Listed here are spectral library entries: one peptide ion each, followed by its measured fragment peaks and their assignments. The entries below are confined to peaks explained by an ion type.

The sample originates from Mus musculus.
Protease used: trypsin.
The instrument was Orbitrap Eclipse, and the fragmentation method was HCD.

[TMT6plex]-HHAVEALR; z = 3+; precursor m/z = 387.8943
110.07 100 imm. H
112.09 2 imm. R-NH3
143.12 7 internal AV-CO
157.13 4 internal AL-CO
158.09 8 y1-NH3
171.11 4 internal AV
173.09 3 internal EA-CO
175.12 20 y1
181.11 3 internal HA-CO
184.12 2 b1²⁺
185.13 2 internal AL
201.09 4 internal EA
201.12 4 internal VE-CO
209.10 3 internal HA
229.12 7 internal VE
230.17 72 intact tag
252.65 10 b2²⁺
271.18 7 y2-NH3
288.17 3 b3²⁺
288.20 2 y2
300.16 8 internal AVE
339.23 19 a1
342.21 3 y3-NH3
359.24 7 y3
367.23 55 b1
371.19 2 internal AVEA
470.27 3 y4-H2O
476.29 2 a2
488.28 8 y4
504.29 6 b2
587.35 7 y5
658.39 6 y6
Confidence: near certain

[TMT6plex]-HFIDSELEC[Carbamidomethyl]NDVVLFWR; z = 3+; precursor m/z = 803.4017
110.07 20 imm. H
120.08 33 imm. F
133.04 18 imm. C(cam)
158.09 9 y1-NH3
159.09 18 imm. W
175.12 51 y1
203.07 8 internal DS
215.14 9 internal EL-CO
217.08 10 internal SE
230.08 11 internal ND
230.17 67 intact tag
243.13 10 internal EL
275.08 11 internal C[Carbamidomethyl]N
306.16 10 internal FW-CO
314.17 9 internal DVV
314.19 8 b3²⁺
329.15 14 internal NDV
334.15 9 internal FW
339.23 18 a1
344.17 33 y2-NH3
361.20 36 y2
367.23 100 b1
371.71 43 b4²⁺
390.11 33 internal C[Carbamidomethyl]ND
406.22 33 b5-H2O²⁺
415.22 22 b5²⁺
470.74 20 b6-H2O²⁺
479.74 23 b6²⁺
486.30 12 a2
489.18 9 internal C[Carbamidomethyl]NDV
491.24 14 y3-NH3
508.27 36 y3
514.30 88 b2
599.39 9 a3
621.35 52 y4
627.38 42 b3
720.42 58 y5
742.41 75 b4
811.43 19 b5-H2O
819.49 47 y6
829.44 25 b5
930.49 30 a6
934.51 26 y7
940.47 17 b6-H2O
958.48 84 b6
1048.56 25 y8
1071.57 24 b7
1200.61 20 b8
1208.59 27 y9
1320.61 8 y10-NH3
1337.63 17 y10
Confidence: near certain

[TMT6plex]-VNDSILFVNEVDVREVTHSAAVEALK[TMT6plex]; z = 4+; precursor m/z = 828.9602
110.07 57 imm. H
120.08 51 imm. F
201.12 5 internal SI
225.10 5 internal HS
230.11 6 internal SAA
230.17 49 intact tag
239.11 5 internal TH
244.09 6 internal NE
301.24 9 a1
329.24 12 b1
343.16 5 internal VNE
376.28 79 y1
443.28 6 b2
489.36 53 y2
558.31 49 b3
560.40 67 y3
627.33 12 b4-H2O
645.34 59 b4
671.43 12 y4-H2O
689.44 73 y4
730.43 20 a5
740.41 6 b5-H2O
758.42 100 b5
788.51 33 y5
795.09 6 b19³⁺
795.42 13 b19³⁺ 13C
843.51 6 a6
859.54 24 y6
870.00 10 y14²⁺
870.51 13 y14²⁺ 13C
871.51 90 b6
930.58 14 y7
980.02 10 b15²⁺
990.58 5 a7
1017.61 11 y8
1018.58 38 b7
1029.56 13 b16²⁺
1071.07 18 b17-H2O²⁺
1071.58 27 b17-NH3²⁺
1080.08 32 b17²⁺
1080.58 47 b17²⁺ 13C
1098.59 6 y18²⁺
1117.64 12 b8
1574.83 11 b12
Confidence: near certain

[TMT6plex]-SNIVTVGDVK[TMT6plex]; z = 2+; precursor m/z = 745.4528
200.14 3 internal NI-CO
201.12 3 internal VT
228.13 3 internal NI
230.17 100 intact tag
289.21 6 a1
317.20 14 b1
376.28 30 y1
403.25 8 a2
413.23 3 b2-H2O
431.24 29 b2
475.34 23 y2
516.33 24 a3
544.33 23 b3
590.37 2 y3
615.40 3 a4
643.40 16 b4
647.39 9 y4
726.43 5 b5-H2O
843.51 3 b6
847.51 8 y6
946.58 5 y7
1015.56 8 b8
Confidence: near certain

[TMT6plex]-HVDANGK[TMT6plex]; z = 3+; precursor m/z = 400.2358
110.07 53 imm. H
184.12 16 b1²⁺
215.10 2 internal VD
230.17 100 intact tag
233.65 2 b2²⁺
291.17 23 b3²⁺
339.23 21 a1
367.23 80 b1
376.28 29 y1
415.29 3 y2-H2O
433.30 23 y2
466.30 7 b2
530.31 7 y3-NH3
547.34 6 y3
581.32 17 b3
601.35 4 y4-NH3
618.38 3 y4
716.38 2 y5-NH3
Confidence: near certain

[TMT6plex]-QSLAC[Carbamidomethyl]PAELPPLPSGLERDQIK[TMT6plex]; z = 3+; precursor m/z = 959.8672
133.04 10 imm. C(cam)
141.10 9 internal PA-CO
169.10 13 internal PA
183.15 6 internal LP-CO
195.11 5 internal PP
201.12 5 internal SL
211.14 5 internal LP
230.17 100 intact tag
298.14 24 internal PAE
308.20 8 internal LPP
329.13 11 internal AC[Carbamidomethyl]P
330.23 17 a1
358.23 32 b1
376.28 30 y1
417.27 11 a2
427.25 5 b2-H2O
445.26 37 b2
458.17 6 internal C[Carbamidomethyl]PAE
489.36 7 y2
530.35 17 a3
540.33 7 b3-H2O
558.34 35 b3
601.39 6 a4
617.42 11 y3
629.38 44 b4
686.39 4 y10²⁺
761.42 21 a5
789.41 45 b5
839.99 8 y13²⁺
840.49 9 y13²⁺ 13C
957.50 10 b7
1058.55 7 a8
1086.54 19 b8
1199.63 5 b9
1354.75 7 y10-NH3
1371.77 16 y10
1581.91 12 y12
1678.96 14 y13
1679.97 18 y13 13C
Confidence: near certain